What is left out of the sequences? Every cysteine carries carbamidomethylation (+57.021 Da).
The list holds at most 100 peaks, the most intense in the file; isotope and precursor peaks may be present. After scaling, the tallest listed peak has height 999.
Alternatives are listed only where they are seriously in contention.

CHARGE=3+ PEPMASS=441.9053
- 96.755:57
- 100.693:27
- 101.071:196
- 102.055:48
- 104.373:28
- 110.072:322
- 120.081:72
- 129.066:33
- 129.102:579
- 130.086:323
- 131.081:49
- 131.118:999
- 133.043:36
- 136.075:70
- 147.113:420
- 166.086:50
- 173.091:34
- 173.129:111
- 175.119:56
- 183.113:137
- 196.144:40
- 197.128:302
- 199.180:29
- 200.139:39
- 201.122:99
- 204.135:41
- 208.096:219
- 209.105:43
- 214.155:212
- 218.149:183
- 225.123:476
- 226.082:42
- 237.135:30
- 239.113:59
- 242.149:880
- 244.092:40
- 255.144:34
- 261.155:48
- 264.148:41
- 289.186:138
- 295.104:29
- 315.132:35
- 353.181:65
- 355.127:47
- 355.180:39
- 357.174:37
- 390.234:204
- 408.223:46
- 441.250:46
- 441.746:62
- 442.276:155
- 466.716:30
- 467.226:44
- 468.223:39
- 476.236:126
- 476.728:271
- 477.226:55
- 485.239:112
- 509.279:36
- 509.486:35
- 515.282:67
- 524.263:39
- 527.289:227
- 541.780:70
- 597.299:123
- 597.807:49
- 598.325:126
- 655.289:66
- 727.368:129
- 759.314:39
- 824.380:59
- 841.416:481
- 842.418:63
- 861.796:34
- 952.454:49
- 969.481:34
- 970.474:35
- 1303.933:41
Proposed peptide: IQLQNEAHTAAK
Estimated confidence: 0.99
Formula: C56H94N18O19; Theoretical neutral mass: 1322.6943 Da; Precursor mass error: -0.1 ppm; Explained intensity: 65%; Backbone bonds with an ion: 10 of 11; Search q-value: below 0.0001; Protein: Syntaxin-binding protein 4 (TRIADDRAFT_64242, B3S767); Measured neutral mass: 1322.694 Da
Annotation: 242.149 b2, 129.102 y1-H2O, 841.416 y8, 225.123 b2-NH3, 147.113 y1, 130.086 y1-NH3, 110.072 imm. H, 476.728 y9-NH3++, 527.289 y5, 214.155 a2, 390.234 y4, 101.071 imm. Q, 218.149 y2, 289.186 y3, 727.368 y7, 476.236 y9-H2O++, 598.325 y6, 597.299 y11-NH3++, 485.239 y9++, 201.122 y2-NH3, 541.780 y10++, 842.418 y8 iso1, 824.380 y8-NH3, 239.113 int(HT), 477.226 y9-NH3++ iso1, 952.454 y9-NH3, 102.055 imm. E, 209.105 int(AH), 226.082 int(NE-H2O), 264.148 y5++, 244.092 int(NE), 200.139 y2-H2O, 355.180 y7-H2O++, 509.279 y5-H2O, 173.091 int(TA), 255.144 y5-H2O++, 969.481 y9

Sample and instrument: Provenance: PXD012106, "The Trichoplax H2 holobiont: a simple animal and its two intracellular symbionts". Taxon: Trichoplax sp. H2. Experimental condition: material: whole animals. Enzymatic digestion was performed using trypsin. The peptide ions were fragmented by HCD; the mass spectrometer was Q Exactive.